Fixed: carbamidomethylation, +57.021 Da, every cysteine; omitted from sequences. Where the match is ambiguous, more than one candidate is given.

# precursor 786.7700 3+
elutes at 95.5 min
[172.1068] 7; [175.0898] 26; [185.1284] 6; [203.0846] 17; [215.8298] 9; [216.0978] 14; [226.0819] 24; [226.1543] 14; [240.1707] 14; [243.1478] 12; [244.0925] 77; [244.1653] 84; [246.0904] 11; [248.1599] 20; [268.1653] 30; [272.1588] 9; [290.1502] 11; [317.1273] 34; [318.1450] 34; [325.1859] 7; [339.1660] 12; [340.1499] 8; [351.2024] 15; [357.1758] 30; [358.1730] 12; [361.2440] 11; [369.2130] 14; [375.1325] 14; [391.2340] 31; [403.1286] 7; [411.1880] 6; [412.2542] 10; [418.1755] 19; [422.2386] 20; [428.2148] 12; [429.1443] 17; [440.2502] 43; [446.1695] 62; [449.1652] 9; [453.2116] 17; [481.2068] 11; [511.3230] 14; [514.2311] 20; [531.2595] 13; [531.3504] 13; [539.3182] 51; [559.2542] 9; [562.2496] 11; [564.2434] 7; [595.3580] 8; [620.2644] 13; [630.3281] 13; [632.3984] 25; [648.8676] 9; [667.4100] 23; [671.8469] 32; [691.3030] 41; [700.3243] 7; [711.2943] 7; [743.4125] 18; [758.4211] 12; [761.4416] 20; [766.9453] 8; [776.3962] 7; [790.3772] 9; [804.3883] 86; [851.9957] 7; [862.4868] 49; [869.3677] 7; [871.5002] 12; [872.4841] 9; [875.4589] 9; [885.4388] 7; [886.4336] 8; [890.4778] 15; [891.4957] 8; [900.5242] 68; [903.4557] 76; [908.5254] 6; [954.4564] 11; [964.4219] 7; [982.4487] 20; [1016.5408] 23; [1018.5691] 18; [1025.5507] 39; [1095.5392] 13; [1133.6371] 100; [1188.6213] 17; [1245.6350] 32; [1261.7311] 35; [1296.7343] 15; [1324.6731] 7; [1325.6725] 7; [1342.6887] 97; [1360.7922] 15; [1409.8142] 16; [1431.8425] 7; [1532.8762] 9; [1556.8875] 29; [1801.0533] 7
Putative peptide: AMNEIPGITAVKPQAGLYIFPK
ID confidence: confident
Matched intensity: 38%
Bonds covered: 13 of 21
Taxon: Streptococcus mutans
Neutral mass: 2357.288 Da
Stretches of unproven order: A1-M2, G7-I8, P13-Q14, A15-I19, P21-K22
Fragment ions: 175.09 a2, 203.08 b2, 226.15 y2-18, 244.17 y2, 268.17 int(IPG), 272.16 int(GIT), 317.13 b3, 339.17 int(NEI-18), 357.18 int(NEI), 369.21 int(PGIT), 375.13 int(MNE), 391.23 y3, 418.18 a4, 429.14 b4-17, 440.25 int(PGITA), 446.17 b4, 531.26 a5, 539.32 int(PGITAV), 559.25 b5, 630.33 int(PQAGLY), 766.95 y14^2, 852.00 y16^2, 891.50 y8-17, 900.52 y17^2, 908.53 y8, 1133.64 y10, 1261.73 y11, 1360.79 y12, 1431.84 y13, 1532.88 y14
Likely also present: NKDFDAIVIPGYYTETGLITK [z=3] - 248.16 y2, 358.17 b3, 361.24 y3, 531.35 y5, 620.26 b5, 632.40 y6, 691.30 b6, 761.44 y7, 804.39 b7, 862.49 y8, 903.46 b8, 1016.54 b9, 1025.55 y9, 1188.62 y10, 1245.64 y11, 1342.69 y12

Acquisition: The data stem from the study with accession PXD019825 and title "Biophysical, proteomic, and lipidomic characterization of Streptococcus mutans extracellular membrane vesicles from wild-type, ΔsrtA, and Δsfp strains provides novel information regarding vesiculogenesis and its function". Biological source: Streptococcus mutans serotype C. Experimental condition: material: cytoplasmic membrane; medium: Terleckyj defined medium; genotype: wild type. Proteolysis was carried out with trypsin. MS/MS acquired on Q Exactive HF.